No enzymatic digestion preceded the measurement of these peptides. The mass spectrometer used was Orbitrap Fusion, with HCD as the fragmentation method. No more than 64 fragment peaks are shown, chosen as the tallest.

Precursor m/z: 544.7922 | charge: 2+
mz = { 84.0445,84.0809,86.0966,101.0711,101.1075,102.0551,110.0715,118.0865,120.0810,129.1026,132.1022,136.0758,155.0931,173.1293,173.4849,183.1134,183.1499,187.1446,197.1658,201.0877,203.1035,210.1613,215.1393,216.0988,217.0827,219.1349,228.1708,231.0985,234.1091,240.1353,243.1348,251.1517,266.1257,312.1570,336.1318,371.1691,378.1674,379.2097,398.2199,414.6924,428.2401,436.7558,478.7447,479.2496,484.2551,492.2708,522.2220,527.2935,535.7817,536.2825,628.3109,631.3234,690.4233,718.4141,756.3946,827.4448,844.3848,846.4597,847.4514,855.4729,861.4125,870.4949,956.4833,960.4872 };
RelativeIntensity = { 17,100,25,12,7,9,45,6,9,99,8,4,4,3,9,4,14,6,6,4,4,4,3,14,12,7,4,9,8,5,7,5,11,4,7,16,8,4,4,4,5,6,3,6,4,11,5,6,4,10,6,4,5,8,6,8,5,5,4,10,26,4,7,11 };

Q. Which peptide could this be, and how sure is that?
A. KVTEFLHQS
Reliability: firm
Could also be: nothing close

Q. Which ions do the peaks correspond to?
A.
immonium E-H2O	84.0445
immonium K-NH3	84.0809
immonium L/I	86.0966
immonium Q	101.0711
a1	101.1075
immonium E	102.0551
immonium H	110.0715
immonium F	120.0810
b2-H2O	210.1613
y2-H2O	216.0988
y2-NH3	217.0827
b2	228.1708
y2	234.1091
y3	371.1691
int(TEF)	378.1674
int(LHQ)	379.2097
int(FLH)	398.2199
b7²⁺	428.2401
y4	484.2551
b8²⁺	492.2708
p-H2O²⁺	535.7817
p-NH3²⁺	536.2825
y5	631.3234
a6	690.4233
b6	718.4141
y7-NH3	844.3848
b7	855.4729
y7	861.4125
y8	960.4872

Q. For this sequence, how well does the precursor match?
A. Against the calculated m/z of 544.7904, the error is +3.3 ppm.

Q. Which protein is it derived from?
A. Progesterone-induced-blocking factor 1 (PIBF1, Q8WXW3), residues 452 to 460.

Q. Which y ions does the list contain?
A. y2, y3, y4, y5, y7 and y8.

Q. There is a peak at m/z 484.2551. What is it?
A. m/z 484.2551 is identified as y4, representing the last 4 residues (LHQS), charge 1+.